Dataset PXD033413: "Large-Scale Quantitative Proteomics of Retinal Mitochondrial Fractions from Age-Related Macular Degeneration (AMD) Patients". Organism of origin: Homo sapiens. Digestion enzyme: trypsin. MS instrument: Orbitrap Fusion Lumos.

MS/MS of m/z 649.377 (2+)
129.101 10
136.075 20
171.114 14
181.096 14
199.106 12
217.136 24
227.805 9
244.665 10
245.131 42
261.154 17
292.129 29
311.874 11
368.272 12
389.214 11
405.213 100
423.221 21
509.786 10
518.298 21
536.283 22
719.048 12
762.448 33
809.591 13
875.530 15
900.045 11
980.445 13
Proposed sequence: [-17.0265]-QLPTLILFQGGK (prob. 0.90)
PTMs: cyclisation to pyroglutamate on the N-terminus | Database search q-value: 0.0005 | Protein match: Thioredoxin-related transmembrane protein 2 (TMX2, Q9Y320)
Fragment annotation: 261.154 y(3); 389.214 y(4); 536.283 y(5); 762.448 y(7); 875.530 y(8); 423.221 b(4); 129.101 y(1)-H2O; 405.213 b(4)-H2O; 518.298 b(5)-H2O; 171.114 internal PT-CO; 181.096 internal PT-H2O; 199.106 internal PT